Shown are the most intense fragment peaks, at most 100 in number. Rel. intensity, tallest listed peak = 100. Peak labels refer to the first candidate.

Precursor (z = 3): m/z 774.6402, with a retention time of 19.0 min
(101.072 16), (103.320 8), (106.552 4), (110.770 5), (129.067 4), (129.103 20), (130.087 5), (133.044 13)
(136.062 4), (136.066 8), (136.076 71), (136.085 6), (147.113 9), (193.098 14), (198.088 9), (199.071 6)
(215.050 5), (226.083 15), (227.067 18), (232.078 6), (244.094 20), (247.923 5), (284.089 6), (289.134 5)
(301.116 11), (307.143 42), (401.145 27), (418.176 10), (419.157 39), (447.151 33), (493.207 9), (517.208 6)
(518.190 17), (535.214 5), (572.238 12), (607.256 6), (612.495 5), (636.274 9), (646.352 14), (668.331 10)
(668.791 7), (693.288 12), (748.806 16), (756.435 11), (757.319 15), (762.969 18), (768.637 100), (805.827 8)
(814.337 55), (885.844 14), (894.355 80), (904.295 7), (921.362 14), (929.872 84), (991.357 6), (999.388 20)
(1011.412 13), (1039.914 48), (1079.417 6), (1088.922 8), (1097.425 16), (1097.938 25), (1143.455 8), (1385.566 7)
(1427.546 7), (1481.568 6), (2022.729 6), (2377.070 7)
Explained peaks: [(147.113, "y1 +K"), (307.143, "y2 +C(cam)"), (493.207, "y4 +GE"), (607.256, "y5 +N"), (1143.455, "y9"), (572.238, "y9 2+"), (636.274, "y10 2+ +Q"), (1385.566, "y11 +N"), (693.288, "y11 2+"), (757.319, "y12 2+ +Q"), (814.337, "y13 2+ +N"), (894.355, "y14 2+ +C(cam)"), (929.872, "y15 2+ +A"), (1011.412, "y16 2+ +Y"), (1039.914, "y17 2+ +G"), (1097.425, "y18 2+ +D"), (244.094, "b2 +QD"), (301.116, "b3 +G"), (535.214, "b5 +YA"), (129.103, "y1-H2O"), (130.087, "y1-NH3"), (289.134, "y2-H2O"), (418.176, "y3-H2O"), (419.157, "y3-NH3"), (748.806, "y12-NH3 2+"), (805.827, "y13-NH3 2+"), (885.844, "y14-NH3 2+"), (921.362, "y15-NH3 2+"), (1088.922, "y18-NH3 2+"), (226.083, "b2-H2O"), (227.067, "b2-NH3"), (284.089, "b3-NH3"), (447.151, "b4-NH3"), (517.208, "b5-H2O"), (518.190, "b5-NH3"), (999.388, "b17-H2O 2+"), (101.072, "a1"), (768.637, "prec-H2O 3+"), (133.044, "Imm-C(cam)"), (136.076, "Imm-Y")]
First choice: QDGYAC(cam)NQNQGRC(cam)YNGEC(cam)K
Confidence: 0.99
Competing matches: n/a
Modified residues: carbamidomethylation on C6, carbamidomethylation on C13 and carbamidomethylation on C18
Error: -0.9 ppm
Protein: Disintegrin and metalloproteinase domain-containing protein 23 (ADAM23, O75077)
Location: 587-605
Organism: Homo sapiens
Observed mass: 2320.899 Da

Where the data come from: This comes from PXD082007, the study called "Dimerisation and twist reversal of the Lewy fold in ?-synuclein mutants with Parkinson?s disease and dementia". The sample was prepared from Homo sapiens. Recorded for this sample: material: brain; extract: sarkosyl-insoluble fraction; method: label-free LC-MS/MS, Q Exactive Plus. Enzyme used for proteolysis: trypsin. MS2 fragmentation method: HCD.